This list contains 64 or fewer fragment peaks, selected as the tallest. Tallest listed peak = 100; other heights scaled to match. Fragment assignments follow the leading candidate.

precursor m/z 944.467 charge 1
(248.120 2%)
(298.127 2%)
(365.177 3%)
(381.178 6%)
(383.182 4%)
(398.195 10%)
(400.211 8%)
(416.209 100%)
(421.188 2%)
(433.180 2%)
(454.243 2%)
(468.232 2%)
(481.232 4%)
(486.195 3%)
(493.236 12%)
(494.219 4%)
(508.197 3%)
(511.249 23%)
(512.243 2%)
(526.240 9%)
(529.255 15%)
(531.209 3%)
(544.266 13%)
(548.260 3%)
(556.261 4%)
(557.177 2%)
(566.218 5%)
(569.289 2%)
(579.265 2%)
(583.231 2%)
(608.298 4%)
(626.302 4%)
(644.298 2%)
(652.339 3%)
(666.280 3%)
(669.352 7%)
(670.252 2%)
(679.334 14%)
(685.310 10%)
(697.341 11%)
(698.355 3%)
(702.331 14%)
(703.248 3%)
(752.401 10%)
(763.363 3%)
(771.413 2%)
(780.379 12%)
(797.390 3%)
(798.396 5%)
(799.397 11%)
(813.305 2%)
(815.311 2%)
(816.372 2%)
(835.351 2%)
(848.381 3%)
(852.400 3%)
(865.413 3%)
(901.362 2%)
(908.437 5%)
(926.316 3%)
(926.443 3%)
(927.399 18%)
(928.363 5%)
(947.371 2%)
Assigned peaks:
- y2, 248.120
- y4, 416.209
- y5, 544.266
- y7, 702.331
- b5, 529.255
- b6, 626.302
- b7, 697.341
- b8, 798.396
- y4-H2O, 398.195
- y7-NH3, 685.310
- b4-H2O, 383.182
- b5-H2O, 511.249
- b6-H2O, 608.298
- b7-H2O, 679.334
- b8-H2O, 780.379
- a7, 669.352
- parent-H2O, 926.443
- LGTQ internal, 400.211
- b7 iso1, 698.355
Possible identities:
- ELGTQPATQ, confident
Mods: none; Chemical formula: C39H65N11O16; Matched intensity: 60%; Protein match: Apolipoprotein A-II (APOA2, P02652); Residues: 92-100; Order not shown by the fragments: E1-L2, G3-T4

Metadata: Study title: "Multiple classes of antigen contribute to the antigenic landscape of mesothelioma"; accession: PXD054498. Material from Homo sapiens was analysed. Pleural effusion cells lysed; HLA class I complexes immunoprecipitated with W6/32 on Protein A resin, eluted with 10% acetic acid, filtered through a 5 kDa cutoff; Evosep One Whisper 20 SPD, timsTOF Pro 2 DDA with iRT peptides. Experimental condition: material: pleural effusion cells; clinical group: epithelioid malignant pleural mesothelioma; extract: HLA class I peptides (W6/32 immunoprecipitation). Sample preparation did not include digestion with a protease. Instrument | Bruker Daltonics timsTOF series.